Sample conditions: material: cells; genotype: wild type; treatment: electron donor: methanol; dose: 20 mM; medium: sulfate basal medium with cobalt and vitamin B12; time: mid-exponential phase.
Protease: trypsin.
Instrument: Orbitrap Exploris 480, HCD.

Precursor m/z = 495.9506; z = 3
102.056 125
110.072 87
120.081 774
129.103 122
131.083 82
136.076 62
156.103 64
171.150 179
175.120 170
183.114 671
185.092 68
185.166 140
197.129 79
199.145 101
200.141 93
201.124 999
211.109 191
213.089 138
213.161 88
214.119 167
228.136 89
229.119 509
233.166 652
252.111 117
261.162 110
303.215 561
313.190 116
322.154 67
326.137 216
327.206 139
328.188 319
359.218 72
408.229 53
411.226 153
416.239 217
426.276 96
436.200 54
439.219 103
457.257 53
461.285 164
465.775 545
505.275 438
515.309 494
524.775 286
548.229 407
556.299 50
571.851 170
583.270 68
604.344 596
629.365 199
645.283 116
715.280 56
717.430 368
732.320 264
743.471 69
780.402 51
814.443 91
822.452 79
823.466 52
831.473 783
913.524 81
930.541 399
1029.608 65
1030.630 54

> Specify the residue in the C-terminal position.
Arginine, symbol R.

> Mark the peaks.
175.120 -> y1 | 303.215 -> y2 | 505.275 -> y4 | 604.344 -> y5 | 717.430 -> y6 | 359.218 -> y6++ | 831.473 -> y7 | 416.239 -> y7++ | 930.541 -> y8 | 465.775 -> y8++ | 1029.608 -> y9 | 515.309 -> y9++ | 571.851 -> y10++ | 629.365 -> y11++ | 229.119 -> b2 | 556.299 -> b5 | 814.443 -> y7-NH3 | 457.257 -> y8-NH3++ | 211.109 -> b2-H2O | 326.137 -> b3-H2O | 439.219 -> b4-H2O | 102.056 -> a1 | 201.124 -> a2 | 171.150 -> internal VV-CO | 185.166 -> internal LV-CO | 199.145 -> internal VV | 200.141 -> internal NL-CO | 213.161 -> internal LV | 214.119 -> internal VN | 228.136 -> internal NL | 313.190 -> internal VVN | 327.206 -> internal VNL | 328.188 -> internal VDL | 426.276 -> internal LVVN

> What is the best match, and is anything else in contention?
EVDLVVNLVSDKR
Posterior probability: 99%

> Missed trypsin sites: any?
Cleavage did not occur after K12; the total is 1.

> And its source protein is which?
Carbamoyl phosphate synthase large chain (carB, A0A4P6HKI8, Solidesulfovibrio carbinolicus), residues 1013 to 1025.

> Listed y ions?
y1, y2, y4, y5, y6, y7, y8, y9, y10 and y11.

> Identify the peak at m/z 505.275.
m/z 505.275, ion y4, the last 4 residues (SDKR), charge 1+.